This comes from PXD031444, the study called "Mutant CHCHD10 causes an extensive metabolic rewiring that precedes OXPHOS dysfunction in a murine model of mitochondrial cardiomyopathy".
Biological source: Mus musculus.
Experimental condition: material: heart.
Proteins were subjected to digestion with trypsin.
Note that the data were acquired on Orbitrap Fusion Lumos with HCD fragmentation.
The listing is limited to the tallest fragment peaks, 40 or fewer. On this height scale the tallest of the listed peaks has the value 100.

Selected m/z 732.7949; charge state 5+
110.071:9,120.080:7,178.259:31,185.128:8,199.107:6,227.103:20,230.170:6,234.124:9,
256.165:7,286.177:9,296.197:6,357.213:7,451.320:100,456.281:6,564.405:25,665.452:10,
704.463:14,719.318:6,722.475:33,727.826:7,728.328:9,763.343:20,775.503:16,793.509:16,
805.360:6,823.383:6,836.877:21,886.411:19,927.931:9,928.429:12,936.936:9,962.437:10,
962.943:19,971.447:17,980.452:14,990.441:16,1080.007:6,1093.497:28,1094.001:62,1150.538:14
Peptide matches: {"NFTGRNDANPETHAFVTSPEIVTALAIAGTLK[TMTpro]": "90%"}
Error: +2.8 ppm
Matched intensity: 84%
Bonds covered: 14 of 31
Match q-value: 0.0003
Annotated peaks: H immonium 110.071; F immonium 120.080; internal AL 185.128; internal PE-CO 199.107; internal PE 227.103; a2 234.124; internal ALA 256.165; internal TAL 286.177; internal TALA 357.213; y1 451.320; y2 564.405; y3 665.452; y4-H2O 704.463; b13-NH3++ 719.318; y4 722.475; b13++ 727.826; b13++ iso1 728.328; b14++ 763.343; y5-H2O 775.503; y5 793.509; b7 805.360; b15++ 836.877; b16++ 886.411; b17-H2O++ 927.931; b17-NH3++ 928.429; b17++ 936.936; b18-H2O++ 971.447; b18++ 980.452; b9 990.441; b20++ 1093.497; b20++ iso1 1094.001